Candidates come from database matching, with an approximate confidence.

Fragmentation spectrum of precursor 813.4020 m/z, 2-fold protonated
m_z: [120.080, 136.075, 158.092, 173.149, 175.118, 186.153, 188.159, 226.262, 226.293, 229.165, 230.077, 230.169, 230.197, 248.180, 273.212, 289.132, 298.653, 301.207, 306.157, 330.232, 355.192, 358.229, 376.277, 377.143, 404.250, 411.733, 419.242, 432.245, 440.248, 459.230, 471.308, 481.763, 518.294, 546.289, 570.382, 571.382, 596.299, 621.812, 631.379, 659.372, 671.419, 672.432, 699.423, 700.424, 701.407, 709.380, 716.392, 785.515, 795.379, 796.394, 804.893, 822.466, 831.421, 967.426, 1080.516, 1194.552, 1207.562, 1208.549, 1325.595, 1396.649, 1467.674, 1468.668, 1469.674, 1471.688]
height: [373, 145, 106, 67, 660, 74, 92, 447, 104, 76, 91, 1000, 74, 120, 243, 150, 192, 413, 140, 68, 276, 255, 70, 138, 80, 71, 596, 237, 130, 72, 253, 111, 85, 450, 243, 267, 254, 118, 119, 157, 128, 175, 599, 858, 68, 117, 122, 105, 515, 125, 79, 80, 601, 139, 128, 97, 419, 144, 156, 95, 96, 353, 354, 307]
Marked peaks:
175.118 y1 +R
306.157 y2 +M
419.242 y3 +I
795.379 y6 +FND
967.426 y8 +GD
1080.516 y9 +L
1194.552 y10 +N
1325.595 y11 +M
301.207 b1 +[+229.1629]-A
432.245 b2 +M
546.289 b3 +N
659.372 b4 +L
716.392 b5 +G
831.421 b6 +D
1207.562 b9 +FND
158.092 y1-NH3
289.132 y2-NH3
273.212 a1
404.250 a2
518.294 a3
631.379 a4
804.893 p-NH3^2
230.077 int. ND
377.143 int. DFN
120.080 immonium F
230.169 tag ion
Call: [+229.1629]-AMNLGDFNDIMR - 99%
Theoretical neutral mass: 1624.7904 Da
Explained intensity: 50%
Backbone bonds with an ion: 9 of 11
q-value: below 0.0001
Protein: Trinucleotide repeat-containing gene 6B protein (TNRC6B, Q9UPQ9)
Protein positions: 1101-1112

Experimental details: The sample was prepared from Homo sapiens. Digestion enzyme: trypsin. Mass spectrometer Orbitrap Fusion, fragmentation HCD.